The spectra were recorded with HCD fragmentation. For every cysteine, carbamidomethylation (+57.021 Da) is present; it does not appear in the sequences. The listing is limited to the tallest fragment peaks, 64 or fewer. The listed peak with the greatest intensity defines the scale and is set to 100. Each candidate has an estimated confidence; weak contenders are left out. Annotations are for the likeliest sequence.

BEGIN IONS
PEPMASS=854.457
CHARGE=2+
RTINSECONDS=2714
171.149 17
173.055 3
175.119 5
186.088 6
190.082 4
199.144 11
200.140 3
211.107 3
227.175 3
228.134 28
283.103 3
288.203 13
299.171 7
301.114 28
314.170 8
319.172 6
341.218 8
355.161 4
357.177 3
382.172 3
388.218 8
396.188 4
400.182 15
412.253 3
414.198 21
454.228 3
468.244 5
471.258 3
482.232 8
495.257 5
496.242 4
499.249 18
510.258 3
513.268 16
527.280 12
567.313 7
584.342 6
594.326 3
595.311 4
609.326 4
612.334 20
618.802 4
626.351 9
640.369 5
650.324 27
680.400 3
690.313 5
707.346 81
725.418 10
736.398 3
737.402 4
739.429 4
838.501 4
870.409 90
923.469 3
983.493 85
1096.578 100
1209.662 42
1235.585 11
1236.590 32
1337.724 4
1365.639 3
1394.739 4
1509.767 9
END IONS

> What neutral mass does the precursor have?
1706.899 Da = 2 × (m/z − 1.00728).

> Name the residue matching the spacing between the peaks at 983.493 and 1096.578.
The peaks are 113.085 apart, matching leucine or isoleucine (L/I) with residue mass 113.084.

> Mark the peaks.
171.149	a2
173.055	int(DG)
175.119	y1
186.088	int(GQ)
199.144	b2
227.175	int(II)
299.171	int(GQI)
301.114	int(DGQ)
314.170	b3
319.172	y3
400.182	int(VDGQ)
412.253	int(GQII)
414.198	int(DGQI)
471.258	a5
482.232	y4
499.249	b5
584.342	a6
594.326	b6-H2O
595.311	b6-NH3
612.334	b6
650.324	y6
690.313	y7-NH3
707.346	y7
725.418	b7
838.501	b8
870.409	y8
983.493	y9
1096.578	y10
1209.662	y11
1337.724	y12
1394.739	y13
1509.767	y14

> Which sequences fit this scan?
1. VVDGQIIIYGPAYSGR (very strong, 99%)

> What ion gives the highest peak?
It is y10 at m/z 1096.578: the last 10 residues (IIYGPAYSGR), charge 1+.

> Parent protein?
Pregnancy-specific beta-1-glycoprotein 11 (PSG11, Q9UQ72), residues 83 to 98 (other genes whose proteins hold it: 3).

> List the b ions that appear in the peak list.
b2, b3, b5, b6, b7 and b8.